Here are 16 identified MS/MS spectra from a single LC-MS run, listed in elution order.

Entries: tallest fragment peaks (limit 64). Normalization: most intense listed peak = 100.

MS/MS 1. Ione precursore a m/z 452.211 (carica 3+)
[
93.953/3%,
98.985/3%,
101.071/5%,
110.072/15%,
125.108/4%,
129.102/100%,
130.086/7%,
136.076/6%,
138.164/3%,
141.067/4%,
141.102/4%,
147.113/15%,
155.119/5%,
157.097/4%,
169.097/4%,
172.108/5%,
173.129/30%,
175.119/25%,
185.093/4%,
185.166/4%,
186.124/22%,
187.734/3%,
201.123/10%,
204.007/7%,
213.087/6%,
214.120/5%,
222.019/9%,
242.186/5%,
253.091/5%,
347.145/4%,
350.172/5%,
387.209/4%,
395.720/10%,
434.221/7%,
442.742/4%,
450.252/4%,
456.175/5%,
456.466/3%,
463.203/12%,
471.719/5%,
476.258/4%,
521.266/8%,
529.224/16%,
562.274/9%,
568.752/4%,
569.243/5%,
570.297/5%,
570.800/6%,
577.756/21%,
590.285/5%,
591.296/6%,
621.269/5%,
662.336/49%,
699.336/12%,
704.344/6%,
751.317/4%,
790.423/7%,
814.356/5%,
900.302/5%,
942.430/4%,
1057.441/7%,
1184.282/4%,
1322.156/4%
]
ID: LSPDQDHQQMR, 99%
PTMs: none | Molecular formula: C54H87N19O20S
Fragment annotation: [(101.071, "immonium Q"), (110.072, "immonium H"), (173.129, "a2"), (175.119, "y1"), (201.123, "b2"), (350.172, "y5++"), (434.221, "y3"), (456.175, "internal PDQD"), (463.203, "y7-NH3++"), (471.719, "y7++"), (529.224, "y8++"), (562.274, "y4"), (568.752, "y9-H2O++"), (569.243, "y9-NH3++"), (577.756, "y9++"), (621.269, "y10++"), (699.336, "y5"), (814.356, "y6"), (942.430, "y7"), (1057.441, "y8")]

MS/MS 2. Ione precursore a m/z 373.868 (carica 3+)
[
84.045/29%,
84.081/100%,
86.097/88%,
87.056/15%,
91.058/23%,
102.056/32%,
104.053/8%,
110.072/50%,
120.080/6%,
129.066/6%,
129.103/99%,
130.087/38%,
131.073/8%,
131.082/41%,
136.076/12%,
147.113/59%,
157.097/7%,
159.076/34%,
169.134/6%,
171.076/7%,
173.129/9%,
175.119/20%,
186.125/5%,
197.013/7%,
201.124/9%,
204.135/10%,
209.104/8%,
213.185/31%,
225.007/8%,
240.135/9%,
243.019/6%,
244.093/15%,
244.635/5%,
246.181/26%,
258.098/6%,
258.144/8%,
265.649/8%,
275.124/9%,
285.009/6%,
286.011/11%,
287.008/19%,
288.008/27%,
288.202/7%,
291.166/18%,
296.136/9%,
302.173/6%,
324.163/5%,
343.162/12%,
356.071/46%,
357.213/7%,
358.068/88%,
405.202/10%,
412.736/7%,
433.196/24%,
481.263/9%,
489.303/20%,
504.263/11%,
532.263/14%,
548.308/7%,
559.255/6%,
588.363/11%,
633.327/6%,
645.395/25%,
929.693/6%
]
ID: SAHHVVNEVK, 99%
PTMs: none | Molecular formula: C48H78N16O15
Fragment annotation: [(84.045, "immonium E-H2O"), (84.081, "immonium K-NH3"), (87.056, "immonium N"), (102.056, "immonium E"), (110.072, "immonium H"), (129.103, "y1-H2O"), (130.087, "y1-NH3"), (131.082, "a2"), (147.113, "y1"), (159.076, "b2"), (246.181, "y2"), (296.136, "b3"), (343.162, "internal VNE"), (357.213, "y3-H2O"), (405.202, "a4"), (412.736, "y7++"), (433.196, "b4"), (481.263, "y8++"), (532.263, "b5")]

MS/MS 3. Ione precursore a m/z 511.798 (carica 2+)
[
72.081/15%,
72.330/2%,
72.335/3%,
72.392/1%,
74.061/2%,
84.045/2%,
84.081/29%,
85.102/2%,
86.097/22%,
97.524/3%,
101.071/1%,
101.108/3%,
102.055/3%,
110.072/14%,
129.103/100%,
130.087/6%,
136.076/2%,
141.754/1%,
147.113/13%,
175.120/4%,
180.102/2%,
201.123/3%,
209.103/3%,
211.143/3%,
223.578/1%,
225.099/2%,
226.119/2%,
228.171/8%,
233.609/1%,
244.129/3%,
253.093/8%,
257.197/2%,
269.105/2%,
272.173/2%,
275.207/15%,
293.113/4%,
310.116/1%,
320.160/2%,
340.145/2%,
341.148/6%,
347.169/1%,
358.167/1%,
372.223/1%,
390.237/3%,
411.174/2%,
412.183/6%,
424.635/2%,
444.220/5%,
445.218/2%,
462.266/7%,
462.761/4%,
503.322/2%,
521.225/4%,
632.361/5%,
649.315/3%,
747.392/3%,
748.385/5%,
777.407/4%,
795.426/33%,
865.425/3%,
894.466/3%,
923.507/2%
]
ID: VKYELDKK, 99%
PTMs: none | Molecular formula: C47H79N11O14
Fragment annotation: [(72.081, "immonium V"), (84.045, "immonium E-H2O"), (84.081, "immonium K-NH3"), (86.097, "immonium L/I"), (101.108, "immonium K"), (102.055, "immonium E"), (129.103, "y1-H2O"), (130.087, "y1-NH3"), (136.076, "immonium Y"), (147.113, "y1"), (211.143, "b2-NH3"), (228.171, "b2"), (257.197, "y2-H2O"), (275.207, "y2"), (372.223, "y3-H2O"), (390.237, "y3"), (462.266, "y7++"), (503.322, "y4"), (521.225, "internal YELD"), (632.361, "y5"), (748.385, "b6"), (777.407, "y6-H2O"), (795.426, "y6"), (923.507, "y7")]

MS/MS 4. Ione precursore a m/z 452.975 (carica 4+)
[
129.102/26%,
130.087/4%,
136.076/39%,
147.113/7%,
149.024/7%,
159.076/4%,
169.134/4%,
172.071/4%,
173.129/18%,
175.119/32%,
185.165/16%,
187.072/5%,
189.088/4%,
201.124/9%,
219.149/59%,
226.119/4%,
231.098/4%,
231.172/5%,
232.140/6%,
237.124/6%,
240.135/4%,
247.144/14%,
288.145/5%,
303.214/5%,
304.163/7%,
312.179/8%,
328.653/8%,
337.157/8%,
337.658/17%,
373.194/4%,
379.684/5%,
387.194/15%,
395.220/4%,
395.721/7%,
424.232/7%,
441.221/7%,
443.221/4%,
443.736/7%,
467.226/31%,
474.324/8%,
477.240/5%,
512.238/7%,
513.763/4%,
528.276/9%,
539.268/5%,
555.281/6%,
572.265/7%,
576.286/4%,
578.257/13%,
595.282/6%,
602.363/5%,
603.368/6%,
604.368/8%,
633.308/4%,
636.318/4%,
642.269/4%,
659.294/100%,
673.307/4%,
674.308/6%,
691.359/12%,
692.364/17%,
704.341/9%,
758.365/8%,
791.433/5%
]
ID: KQGEKPQTETSQYER, 90%
PTMs: none | Molecular formula: C75H121N23O29
Fragment annotation: [(136.076, "immonium Y"), (175.119, "y1"), (240.135, "b2-NH3"), (304.163, "y2"), (443.221, "b4"), (467.226, "y3"), (513.763, "b9++"), (555.281, "b10-H2O++"), (578.257, "y4-NH3"), (595.282, "y4")]

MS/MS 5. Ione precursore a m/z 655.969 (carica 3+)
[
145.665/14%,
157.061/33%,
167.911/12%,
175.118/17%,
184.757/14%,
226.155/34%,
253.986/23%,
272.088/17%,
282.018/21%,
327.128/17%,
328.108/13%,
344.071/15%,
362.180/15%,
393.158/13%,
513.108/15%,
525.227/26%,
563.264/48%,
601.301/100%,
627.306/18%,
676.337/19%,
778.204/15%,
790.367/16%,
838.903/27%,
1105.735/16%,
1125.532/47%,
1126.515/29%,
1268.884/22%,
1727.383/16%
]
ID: SSDPDNPKPPQSDPQSNR, 90%
PTMs: none | Molecular formula: C79H124N26O33
Fragment annotation: [(157.061, "b2-H2O"), (175.118, "y1"), (226.155, "internal PK"), (272.088, "b3-H2O"), (327.128, "internal PDN"), (525.227, "internal PPQSD"), (563.264, "y10++"), (601.301, "y5"), (627.306, "y11++"), (790.367, "y14++"), (838.903, "y15++"), (1125.532, "y10")]

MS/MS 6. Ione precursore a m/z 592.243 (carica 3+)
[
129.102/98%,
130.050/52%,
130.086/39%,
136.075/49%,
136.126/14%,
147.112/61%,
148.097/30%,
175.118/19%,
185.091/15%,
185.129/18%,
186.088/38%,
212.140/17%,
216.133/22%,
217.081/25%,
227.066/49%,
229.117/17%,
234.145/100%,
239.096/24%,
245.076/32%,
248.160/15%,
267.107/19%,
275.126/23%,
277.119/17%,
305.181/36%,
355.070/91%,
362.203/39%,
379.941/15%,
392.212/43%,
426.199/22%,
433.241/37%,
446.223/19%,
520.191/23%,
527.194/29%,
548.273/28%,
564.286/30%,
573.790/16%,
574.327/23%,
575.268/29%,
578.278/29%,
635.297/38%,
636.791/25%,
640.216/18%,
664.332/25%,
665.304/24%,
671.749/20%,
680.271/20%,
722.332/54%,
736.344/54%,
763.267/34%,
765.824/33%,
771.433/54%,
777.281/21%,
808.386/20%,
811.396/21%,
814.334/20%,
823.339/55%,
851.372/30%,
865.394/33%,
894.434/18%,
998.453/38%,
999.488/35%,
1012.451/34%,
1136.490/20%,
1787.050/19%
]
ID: [+42.0106]-SDEEHHFESSDAGASK, 99%
PTMs: acetylation on the N-terminus | Molecular formula: C72H103N21O32 | Protein: Eukaryotic translation initiation factor 5A-1 (ELF5A-1, Q9XI91)
Fragment annotation: [(129.102, "y1-H2O"), (130.050, "b1"), (130.086, "y1-NH3"), (147.112, "y1"), (216.133, "y2-H2O"), (217.081, "a2"), (227.066, "b2-H2O"), (234.145, "y2"), (245.076, "b2"), (267.107, "internal EH"), (275.126, "internal HH"), (277.119, "internal FE"), (305.181, "y3"), (362.203, "y4"), (433.241, "y5"), (527.194, "b8++"), (548.273, "y6"), (635.297, "y7"), (636.791, "y12++"), (640.216, "b5"), (671.749, "b11++"), (722.332, "y8"), (765.824, "y14++"), (777.281, "b6"), (814.334, "y15-H2O++"), (823.339, "y15++"), (851.372, "y9"), (998.453, "y10")]

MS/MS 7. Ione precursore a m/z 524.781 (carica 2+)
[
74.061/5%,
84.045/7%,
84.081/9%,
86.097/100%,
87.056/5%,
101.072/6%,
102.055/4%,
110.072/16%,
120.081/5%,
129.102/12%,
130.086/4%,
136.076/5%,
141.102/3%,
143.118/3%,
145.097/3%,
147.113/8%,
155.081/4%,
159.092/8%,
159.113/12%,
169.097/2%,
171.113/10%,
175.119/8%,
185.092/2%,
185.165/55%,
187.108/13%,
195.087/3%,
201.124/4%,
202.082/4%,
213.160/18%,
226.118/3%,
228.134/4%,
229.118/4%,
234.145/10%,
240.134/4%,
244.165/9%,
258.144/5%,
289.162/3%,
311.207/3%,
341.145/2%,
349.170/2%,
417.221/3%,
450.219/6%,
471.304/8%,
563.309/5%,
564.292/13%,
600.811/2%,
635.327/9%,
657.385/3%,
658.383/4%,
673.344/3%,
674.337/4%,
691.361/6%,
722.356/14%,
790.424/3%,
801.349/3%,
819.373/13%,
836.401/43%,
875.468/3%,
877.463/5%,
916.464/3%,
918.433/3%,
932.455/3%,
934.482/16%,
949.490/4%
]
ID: VLNSAFQNR, 99%
PTMs: none | Molecular formula: C45H73N15O14
Fragment annotation: [(84.045, "immonium Q-NH3"), (86.097, "immonium L/I"), (87.056, "immonium N"), (101.072, "immonium Q"), (120.081, "immonium F"), (175.119, "y1"), (185.165, "a2"), (202.082, "internal NS"), (213.160, "b2"), (228.134, "internal LN"), (289.162, "y2"), (417.221, "y3"), (564.292, "y4"), (635.327, "y5"), (722.356, "y6"), (819.373, "y7-NH3"), (836.401, "y7"), (932.455, "y8-NH3"), (949.490, "y8")]

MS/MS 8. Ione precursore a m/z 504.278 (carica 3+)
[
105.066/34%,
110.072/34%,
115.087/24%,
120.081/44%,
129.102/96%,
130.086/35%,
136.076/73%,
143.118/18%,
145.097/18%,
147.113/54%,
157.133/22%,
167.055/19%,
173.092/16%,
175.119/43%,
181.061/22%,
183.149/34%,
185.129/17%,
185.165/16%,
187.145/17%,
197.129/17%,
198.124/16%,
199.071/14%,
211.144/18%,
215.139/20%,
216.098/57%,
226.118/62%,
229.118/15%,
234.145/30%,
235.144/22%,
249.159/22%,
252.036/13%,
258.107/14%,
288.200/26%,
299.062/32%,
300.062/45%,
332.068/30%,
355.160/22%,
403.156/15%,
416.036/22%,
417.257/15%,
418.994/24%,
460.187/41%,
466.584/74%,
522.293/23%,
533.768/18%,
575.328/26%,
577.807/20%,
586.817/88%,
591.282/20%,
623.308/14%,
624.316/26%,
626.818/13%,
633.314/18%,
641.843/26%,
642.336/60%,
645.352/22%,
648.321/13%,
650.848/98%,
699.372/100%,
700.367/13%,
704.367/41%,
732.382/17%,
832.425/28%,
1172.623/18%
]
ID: LPQEIERPVTNSK, 99%
PTMs: none | Molecular formula: C65H111N19O22
Fragment annotation: [(129.102, "y1-H2O"), (130.086, "y1-NH3"), (147.113, "y1"), (183.149, "a2"), (211.144, "b2"), (234.145, "y2"), (355.160, "internal PQE"), (466.584, "y12+++"), (522.293, "y9++"), (577.807, "y10-H2O++"), (586.817, "y10++"), (641.843, "y11-H2O++"), (642.336, "y11-NH3++"), (645.352, "y6"), (650.848, "y11++"), (699.372, "y12++"), (1172.623, "y10")]

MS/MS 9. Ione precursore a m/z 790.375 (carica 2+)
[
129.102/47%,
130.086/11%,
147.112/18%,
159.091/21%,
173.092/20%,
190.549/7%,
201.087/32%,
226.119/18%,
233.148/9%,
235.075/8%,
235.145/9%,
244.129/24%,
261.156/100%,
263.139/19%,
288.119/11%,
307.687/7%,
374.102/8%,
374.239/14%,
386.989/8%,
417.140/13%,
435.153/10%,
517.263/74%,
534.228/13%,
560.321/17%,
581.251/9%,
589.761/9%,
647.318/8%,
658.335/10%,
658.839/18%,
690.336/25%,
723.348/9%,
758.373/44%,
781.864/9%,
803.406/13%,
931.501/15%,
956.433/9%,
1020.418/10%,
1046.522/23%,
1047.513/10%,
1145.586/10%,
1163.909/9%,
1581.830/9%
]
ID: AESM[+15.9949]VDKNEWINK, 99%
PTMs: oxidation on M4 | Molecular formula: C67H106N18O24S
Fragment annotation: [(129.102, "y1-H2O"), (130.086, "y1-NH3"), (147.112, "y1"), (159.091, "immonium W"), (173.092, "a2"), (201.087, "b2"), (235.075, "internal SM[+15.9949]"), (244.129, "y2-NH3"), (261.156, "y2"), (288.119, "b3"), (374.239, "y3"), (417.140, "b4-H2O"), (435.153, "b4"), (534.228, "b5"), (560.321, "y4"), (658.335, "y11-CH4SO++"), (690.336, "y11++"), (758.373, "prec-CH4SO++"), (781.864, "prec-NH3++"), (803.406, "y6"), (931.501, "y7"), (956.433, "b9-CH4SO"), (1020.418, "b9"), (1046.522, "y8"), (1145.586, "y9")]

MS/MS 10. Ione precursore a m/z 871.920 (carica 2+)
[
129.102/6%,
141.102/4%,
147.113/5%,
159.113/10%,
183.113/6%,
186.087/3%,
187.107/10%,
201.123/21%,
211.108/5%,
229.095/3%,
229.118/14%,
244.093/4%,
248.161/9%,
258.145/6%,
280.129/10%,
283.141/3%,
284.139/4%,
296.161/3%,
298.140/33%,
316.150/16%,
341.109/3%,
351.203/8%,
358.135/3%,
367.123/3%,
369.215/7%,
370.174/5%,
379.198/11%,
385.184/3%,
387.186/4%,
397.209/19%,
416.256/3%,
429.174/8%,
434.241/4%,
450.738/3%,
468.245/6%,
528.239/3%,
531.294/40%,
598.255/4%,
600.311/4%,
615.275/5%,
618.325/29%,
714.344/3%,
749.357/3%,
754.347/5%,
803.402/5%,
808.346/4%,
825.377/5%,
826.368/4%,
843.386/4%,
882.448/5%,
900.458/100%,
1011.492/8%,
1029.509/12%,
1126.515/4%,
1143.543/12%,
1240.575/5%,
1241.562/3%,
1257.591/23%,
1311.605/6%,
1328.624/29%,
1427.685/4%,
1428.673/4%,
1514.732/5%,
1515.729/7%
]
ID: EVSVANNEPGQSPWTK, 99%
PTMs: none | Molecular formula: C75H115N21O27
Fragment annotation: [(129.102, "y1-H2O"), (147.113, "y1"), (159.113, "internal VS-CO"), (186.087, "internal AN"), (187.107, "internal VS"), (201.123, "a2"), (211.108, "b2-H2O"), (229.095, "internal NN"), (229.118, "b2"), (244.093, "internal NE"), (248.161, "y2"), (258.145, "internal SVA"), (283.141, "internal PGQ"), (284.139, "internal PW"), (298.140, "b3-H2O"), (316.150, "b3"), (358.135, "internal NNE"), (370.174, "internal PGQS"), (397.209, "b4-H2O"), (429.174, "internal ANNE"), (434.241, "y3"), (450.738, "y8++"), (468.245, "b5-H2O"), (531.294, "y4"), (600.311, "y5-H2O"), (618.325, "y5"), (714.344, "b7"), (749.357, "y14-NH3++"), (803.402, "y7"), (825.377, "b8-H2O"), (826.368, "b8-NH3"), (843.386, "b8"), (882.448, "y8-H2O"), (900.458, "y8"), (1011.492, "y9-H2O"), (1029.509, "y9"), (1126.515, "y10-NH3"), (1143.543, "y10"), (1257.591, "y11"), (1311.605, "y12-NH3"), (1328.624, "y12"), (1427.685, "y13"), (1514.732, "y14"), (1515.729, "y14 isotope")]

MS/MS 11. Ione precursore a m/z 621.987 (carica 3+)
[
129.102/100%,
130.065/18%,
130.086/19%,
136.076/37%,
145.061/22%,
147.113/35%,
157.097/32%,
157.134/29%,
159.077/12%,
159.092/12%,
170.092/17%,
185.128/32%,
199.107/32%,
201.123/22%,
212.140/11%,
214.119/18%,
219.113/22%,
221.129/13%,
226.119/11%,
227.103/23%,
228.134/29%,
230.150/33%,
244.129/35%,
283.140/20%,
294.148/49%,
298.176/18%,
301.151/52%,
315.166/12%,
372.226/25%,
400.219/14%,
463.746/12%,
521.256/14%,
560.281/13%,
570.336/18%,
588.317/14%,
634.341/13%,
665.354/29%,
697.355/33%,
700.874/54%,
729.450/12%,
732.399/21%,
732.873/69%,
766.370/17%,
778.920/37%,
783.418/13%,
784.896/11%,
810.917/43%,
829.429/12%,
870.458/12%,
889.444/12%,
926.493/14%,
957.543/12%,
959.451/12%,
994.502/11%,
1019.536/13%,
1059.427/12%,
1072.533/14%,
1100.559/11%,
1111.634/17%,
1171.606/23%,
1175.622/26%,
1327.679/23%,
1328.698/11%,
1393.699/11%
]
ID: SGVGVASMGVMRPELVM[+15.9949]K, 99%
PTMs: oxidation on M17 | Molecular formula: C78H138N22O24S3
Fragment annotation: [(129.102, "y1-H2O"), (130.086, "y1-NH3"), (145.061, "b2"), (147.113, "y1"), (214.119, "internal GVG"), (226.119, "b3-H2O"), (228.134, "internal GVA"), (230.150, "y2-CH4SO"), (244.129, "b3"), (283.140, "b4-H2O"), (294.148, "y2"), (301.151, "b4"), (315.166, "internal GVAS"), (372.226, "a5"), (400.219, "b5"), (588.317, "y10++"), (665.354, "y12-CH4SO++"), (697.355, "y12++"), (700.874, "y13-CH4SO++"), (732.399, "y6"), (732.873, "y13++"), (778.920, "y15-CH4SO++"), (810.917, "y15++"), (1019.536, "y8"), (1111.634, "y10-CH4SO"), (1175.622, "y10"), (1393.699, "y12")]

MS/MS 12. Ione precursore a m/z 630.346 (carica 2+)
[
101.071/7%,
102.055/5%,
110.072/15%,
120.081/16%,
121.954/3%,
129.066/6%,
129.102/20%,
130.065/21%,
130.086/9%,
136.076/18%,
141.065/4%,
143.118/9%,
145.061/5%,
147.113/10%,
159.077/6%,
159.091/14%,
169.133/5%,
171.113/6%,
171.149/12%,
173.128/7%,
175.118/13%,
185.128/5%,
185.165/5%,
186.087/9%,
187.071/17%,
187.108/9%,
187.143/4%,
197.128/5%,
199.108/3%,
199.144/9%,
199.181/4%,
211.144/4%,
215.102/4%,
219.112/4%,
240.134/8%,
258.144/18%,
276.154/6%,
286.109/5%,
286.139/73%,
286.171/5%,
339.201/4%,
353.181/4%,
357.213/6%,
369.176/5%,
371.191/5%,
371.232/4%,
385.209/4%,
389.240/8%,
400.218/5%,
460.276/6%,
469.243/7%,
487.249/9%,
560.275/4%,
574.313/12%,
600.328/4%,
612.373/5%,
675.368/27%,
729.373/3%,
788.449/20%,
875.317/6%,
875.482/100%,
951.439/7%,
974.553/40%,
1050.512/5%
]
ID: ADVVSITNALEK, 99%
PTMs: none | Molecular formula: C54H94N14O20
Fragment annotation: [(102.055, "immonium E"), (129.102, "y1-H2O"), (130.086, "y1-NH3"), (147.113, "y1"), (159.077, "a2"), (171.149, "internal VV-CO"), (185.128, "internal AL"), (186.087, "internal NA"), (187.071, "b2"), (187.108, "internal VS"), (199.144, "internal VV"), (215.102, "internal DV"), (258.144, "a3"), (276.154, "y2"), (286.139, "b3"), (357.213, "a4"), (371.232, "y3-H2O"), (385.209, "b4"), (389.240, "y3"), (400.218, "internal ITNA"), (460.276, "y4"), (574.313, "y5"), (675.368, "y6"), (788.449, "y7"), (875.482, "y8"), (974.553, "y9")]

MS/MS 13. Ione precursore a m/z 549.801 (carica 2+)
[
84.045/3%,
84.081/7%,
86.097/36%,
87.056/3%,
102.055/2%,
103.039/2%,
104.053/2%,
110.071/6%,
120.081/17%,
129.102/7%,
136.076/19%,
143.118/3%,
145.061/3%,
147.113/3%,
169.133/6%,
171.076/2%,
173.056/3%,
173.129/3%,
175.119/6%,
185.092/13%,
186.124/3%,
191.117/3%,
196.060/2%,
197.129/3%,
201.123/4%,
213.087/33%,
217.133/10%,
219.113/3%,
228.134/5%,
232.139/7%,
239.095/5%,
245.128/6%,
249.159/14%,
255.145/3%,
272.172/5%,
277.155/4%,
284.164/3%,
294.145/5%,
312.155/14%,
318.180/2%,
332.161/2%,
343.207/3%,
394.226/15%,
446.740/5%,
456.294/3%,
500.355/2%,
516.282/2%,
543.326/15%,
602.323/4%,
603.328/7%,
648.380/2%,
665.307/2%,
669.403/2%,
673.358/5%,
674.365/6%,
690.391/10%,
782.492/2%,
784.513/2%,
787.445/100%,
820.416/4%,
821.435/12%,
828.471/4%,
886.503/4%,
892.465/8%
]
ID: DPVPFSLAPR, 99%
PTMs: none | Molecular formula: C51H79N13O14
Fragment annotation: [(86.097, "immonium L/I"), (120.081, "immonium F"), (169.133, "internal PV-CO"), (173.129, "internal SL-CO"), (175.119, "y1"), (185.092, "a2"), (197.129, "internal PV"), (201.123, "internal SL"), (213.087, "b2"), (217.133, "internal PF-CO"), (245.128, "internal PF"), (255.145, "y2-NH3"), (272.172, "y2"), (284.164, "a3"), (294.145, "b3-H2O"), (312.155, "b3"), (332.161, "internal PFS"), (343.207, "y3"), (394.226, "y7++"), (456.294, "y4"), (516.282, "internal PFSLA"), (543.326, "y5"), (673.358, "y6-NH3"), (690.391, "y6"), (787.445, "y7"), (886.503, "y8")]

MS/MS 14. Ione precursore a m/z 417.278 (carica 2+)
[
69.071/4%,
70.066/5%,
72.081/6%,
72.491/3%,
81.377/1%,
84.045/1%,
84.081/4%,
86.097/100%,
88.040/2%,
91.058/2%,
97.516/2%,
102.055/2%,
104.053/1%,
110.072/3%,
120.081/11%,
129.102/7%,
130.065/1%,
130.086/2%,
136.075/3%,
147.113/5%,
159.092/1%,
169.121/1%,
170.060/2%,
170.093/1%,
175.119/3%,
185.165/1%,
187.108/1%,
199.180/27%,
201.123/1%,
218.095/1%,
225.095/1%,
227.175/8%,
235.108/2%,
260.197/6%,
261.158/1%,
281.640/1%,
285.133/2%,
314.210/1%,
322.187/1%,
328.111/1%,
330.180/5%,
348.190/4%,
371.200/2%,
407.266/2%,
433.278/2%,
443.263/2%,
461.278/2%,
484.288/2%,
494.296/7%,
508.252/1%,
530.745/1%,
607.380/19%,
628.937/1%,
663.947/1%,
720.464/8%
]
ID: ILISFIK, 95%
PTMs: none | Molecular formula: C42H72N8O9
Fragment annotation: [(84.081, "immonium K-NH3"), (86.097, "immonium L/I"), (120.081, "immonium F"), (129.102, "y1-H2O"), (130.086, "y1-NH3"), (147.113, "y1"), (199.180, "a2"), (201.123, "internal IS"), (227.175, "b2"), (235.108, "internal SF"), (260.197, "y2"), (261.158, "internal FI"), (314.210, "internal LIS"), (330.180, "internal ISF-H2O"), (348.190, "internal ISF"), (407.266, "y3"), (461.278, "internal LISF"), (494.296, "y4"), (607.380, "y5"), (720.464, "y6")]

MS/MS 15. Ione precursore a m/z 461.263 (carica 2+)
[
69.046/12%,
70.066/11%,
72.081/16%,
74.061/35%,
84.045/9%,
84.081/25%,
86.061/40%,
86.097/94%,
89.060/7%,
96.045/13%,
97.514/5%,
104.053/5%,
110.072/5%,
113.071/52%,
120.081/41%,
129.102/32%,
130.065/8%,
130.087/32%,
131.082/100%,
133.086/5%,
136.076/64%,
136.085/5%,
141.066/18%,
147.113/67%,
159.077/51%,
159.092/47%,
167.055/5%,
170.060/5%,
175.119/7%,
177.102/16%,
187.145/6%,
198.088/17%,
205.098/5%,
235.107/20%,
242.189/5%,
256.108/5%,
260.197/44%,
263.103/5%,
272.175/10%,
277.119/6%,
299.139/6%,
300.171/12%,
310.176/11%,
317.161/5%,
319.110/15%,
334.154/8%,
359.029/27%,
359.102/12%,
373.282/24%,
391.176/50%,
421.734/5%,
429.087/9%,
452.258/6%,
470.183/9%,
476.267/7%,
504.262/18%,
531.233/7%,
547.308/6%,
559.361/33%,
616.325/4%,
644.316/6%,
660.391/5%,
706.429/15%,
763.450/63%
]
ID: GTGFWILK, 99%
PTMs: none | Molecular formula: C46H68N10O10
Fragment annotation: [(74.061, "immonium T"), (84.081, "immonium K-NH3"), (86.097, "immonium L/I"), (120.081, "immonium F"), (129.102, "y1-H2O"), (130.087, "y1-NH3"), (131.082, "a2"), (141.066, "b2-H2O"), (147.113, "y1"), (159.077, "b2"), (159.092, "immonium W"), (177.102, "internal GF-CO"), (198.088, "b3-H2O"), (205.098, "internal GF"), (242.189, "y2-H2O"), (260.197, "y2"), (272.175, "internal WI-CO"), (300.171, "internal WI"), (334.154, "internal FW"), (373.282, "y3"), (391.176, "internal GFW"), (452.258, "prec-H2O++"), (504.262, "internal GFWI"), (531.233, "b5-H2O"), (559.361, "y4"), (644.316, "b6-H2O"), (706.429, "y5"), (763.450, "y6")]

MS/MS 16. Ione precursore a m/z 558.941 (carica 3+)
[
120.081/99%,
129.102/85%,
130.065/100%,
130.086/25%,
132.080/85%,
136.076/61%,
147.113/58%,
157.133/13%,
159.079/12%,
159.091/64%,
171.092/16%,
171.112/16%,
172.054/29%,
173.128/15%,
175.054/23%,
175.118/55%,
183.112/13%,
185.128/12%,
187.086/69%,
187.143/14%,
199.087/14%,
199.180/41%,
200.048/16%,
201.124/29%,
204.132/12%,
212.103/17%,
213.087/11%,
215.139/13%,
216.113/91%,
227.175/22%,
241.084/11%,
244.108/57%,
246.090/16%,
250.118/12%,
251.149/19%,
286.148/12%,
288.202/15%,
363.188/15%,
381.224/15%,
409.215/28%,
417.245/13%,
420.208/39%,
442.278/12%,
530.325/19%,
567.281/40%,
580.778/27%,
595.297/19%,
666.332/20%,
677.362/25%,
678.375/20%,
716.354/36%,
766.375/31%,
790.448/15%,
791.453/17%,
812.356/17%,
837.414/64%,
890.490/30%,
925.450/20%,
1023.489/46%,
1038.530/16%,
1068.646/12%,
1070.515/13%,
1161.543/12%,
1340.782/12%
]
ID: GWSALHWAAQFGSEK, 99%
PTMs: none | Molecular formula: C78H107N21O21
Fragment annotation: [(120.081, "immonium F"), (129.102, "y1-H2O"), (130.086, "y1-NH3"), (147.113, "y1"), (159.091, "immonium W"), (216.113, "a2"), (244.108, "b2"), (363.188, "y3"), (420.208, "y4"), (567.281, "y5"), (580.778, "y10++"), (716.354, "y13++"), (766.375, "y7"), (837.414, "y8"), (1023.489, "y9")]

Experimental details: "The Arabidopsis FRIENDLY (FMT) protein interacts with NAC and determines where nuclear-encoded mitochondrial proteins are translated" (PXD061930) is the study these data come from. This sample is of Arabidopsis thaliana origin. Sample details: material: seedlings; time: 8 days growth, 6 h biotin labelling; medium: liquid medium; extract: streptavidin-purified biotinylated proteins, on-bead trypsin digest. Proteolysis was carried out with trypsin. Measurements were performed with Q Exactive Plus as the instrument.